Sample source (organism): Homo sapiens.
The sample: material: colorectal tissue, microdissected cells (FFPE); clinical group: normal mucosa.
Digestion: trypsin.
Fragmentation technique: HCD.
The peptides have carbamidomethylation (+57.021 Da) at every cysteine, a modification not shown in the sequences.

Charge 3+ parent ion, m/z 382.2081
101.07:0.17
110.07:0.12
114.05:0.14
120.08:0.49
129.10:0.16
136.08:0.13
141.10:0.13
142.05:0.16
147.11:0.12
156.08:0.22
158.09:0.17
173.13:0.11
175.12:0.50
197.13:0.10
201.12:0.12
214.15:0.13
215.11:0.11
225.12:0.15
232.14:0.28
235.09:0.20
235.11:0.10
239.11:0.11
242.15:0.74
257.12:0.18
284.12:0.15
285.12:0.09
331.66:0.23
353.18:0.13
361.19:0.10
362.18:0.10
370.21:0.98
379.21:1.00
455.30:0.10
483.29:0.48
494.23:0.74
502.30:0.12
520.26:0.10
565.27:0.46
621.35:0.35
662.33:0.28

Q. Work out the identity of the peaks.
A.
- y1 +R, 175.12
- y2 +G, 232.14
- y3 +F, 379.21
- y4 +D, 494.23
- y5 +A, 565.27
- y6 +P, 662.33
- y6++, 331.66
- b2 +LQ, 242.15
- b3 +Q, 370.21
- b4 +L, 483.29
- y1-NH3, 158.09
- y2-NH3, 215.11
- y3-H2O, 361.19
- y3-NH3, 362.18
- b2-NH3, 225.12
- b3-NH3, 353.18
- a2, 214.15
- a4, 455.30
- int(QQ), 257.12
- int(PAD), 284.12
- immonium Q, 101.07
- immonium F, 120.08

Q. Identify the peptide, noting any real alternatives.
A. LQQLPADFGR (99%)

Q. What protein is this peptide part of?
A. Leucine-rich repeat-containing protein 59 (LRRC59, Q96AG4), residues 74 to 83.

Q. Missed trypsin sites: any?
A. Missed cleavages: none.

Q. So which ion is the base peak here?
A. m/z 379.21, ion y3, the last 3 residues (FGR), charge 1+.

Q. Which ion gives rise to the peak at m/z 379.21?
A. m/z 379.21 is labelled y3, which refers to the last 3 residues (FGR), charge 1+.